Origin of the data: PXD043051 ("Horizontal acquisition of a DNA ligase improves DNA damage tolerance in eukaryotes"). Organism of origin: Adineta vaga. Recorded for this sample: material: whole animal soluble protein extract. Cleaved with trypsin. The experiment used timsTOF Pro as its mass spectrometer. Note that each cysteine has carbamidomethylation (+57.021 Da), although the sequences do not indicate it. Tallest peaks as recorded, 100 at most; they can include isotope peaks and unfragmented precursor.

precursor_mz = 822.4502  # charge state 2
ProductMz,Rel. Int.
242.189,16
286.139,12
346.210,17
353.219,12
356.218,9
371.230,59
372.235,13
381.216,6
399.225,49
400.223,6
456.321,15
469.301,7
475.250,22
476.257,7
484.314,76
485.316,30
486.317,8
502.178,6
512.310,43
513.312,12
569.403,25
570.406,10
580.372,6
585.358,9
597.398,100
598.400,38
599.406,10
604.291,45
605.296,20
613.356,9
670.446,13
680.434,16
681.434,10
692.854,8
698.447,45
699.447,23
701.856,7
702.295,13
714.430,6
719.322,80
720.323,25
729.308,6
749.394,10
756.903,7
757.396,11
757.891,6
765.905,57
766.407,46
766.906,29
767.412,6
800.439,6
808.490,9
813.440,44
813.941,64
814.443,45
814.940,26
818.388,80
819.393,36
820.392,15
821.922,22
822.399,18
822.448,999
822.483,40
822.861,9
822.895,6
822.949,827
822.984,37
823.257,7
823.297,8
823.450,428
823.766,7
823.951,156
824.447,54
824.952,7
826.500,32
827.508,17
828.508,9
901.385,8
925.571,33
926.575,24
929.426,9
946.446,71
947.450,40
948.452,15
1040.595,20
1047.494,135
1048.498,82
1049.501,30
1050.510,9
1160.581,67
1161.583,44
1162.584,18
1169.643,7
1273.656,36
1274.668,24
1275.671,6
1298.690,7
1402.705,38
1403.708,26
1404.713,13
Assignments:
mz,ion
822.448,p^2
1047.494,y9
597.398,b5
1048.498,y9 M+1
719.322,y6
818.388,y7
484.314,b4
946.446,y8
1160.581,y10
813.941,p-NH3^2
371.230,b3
765.905,y13^2
766.407,y13^2 M+1
604.291,y5
698.447,b6
814.443,p-NH3^2 M+1
813.440,p-H2O^2
1161.583,y10 M+1
947.450,y8 M+1
598.400,b5 M+1
1402.705,y12
819.393,y7 M+1
1273.656,y11
925.571,b8
826.500,b7
485.316,b4 M+1
1049.501,y9 M+2
766.906,y13^2 M+2
1403.708,y12 M+1
814.940,p-NH3^2 M+2
569.403,a5
720.323,y6 M+1
926.575,b8 M+1
1274.668,y11 M+1
699.447,b6 M+1
475.250,y4
1040.595,b9
605.296,y5 M+1
1162.584,y10 M+2
827.508,b7 M+1
346.210,y3
242.189,b2
680.434,b6-H2O
456.321,a4
820.392,y7 M+2
948.452,y8 M+2
702.295,y6-NH3
372.235,b3 M+1
670.446,a6
1404.713,y12 M+2
353.219,b3-H2O
757.396,y13-NH3^2
681.434,b6-H2O M+1
749.394,b13^2
570.406,a5 M+1
599.406,b5 M+2
356.218,int(ELL)
929.426,y8-NH3
808.490,b7-H2O
1050.510,y9 M+3
828.508,b7 M+2
486.317,b4 M+2
692.854,y12-H2O^2
1298.690,b11
756.903,y13-H2O^2
701.856,y12^2
476.257,y4 M+1
1169.643,b10
580.372,b5-NH3
757.891,y13-NH3^2 M+1
1275.671,y11 M+2
767.412,y13^2 M+3
502.178,int(DEEQ)
Possible peptides:
1) IKELLTQVDEEQAK - 0.99
Modifications: none; Molecular formula: C71H122N18O26; Monoisotopic mass: 1642.8778 Da; Matched intensity: 63%; Backbone bonds with an ion: 12 of 13; Neutral mass: 1642.886 Da; Order not shown by the fragments: Q12-A13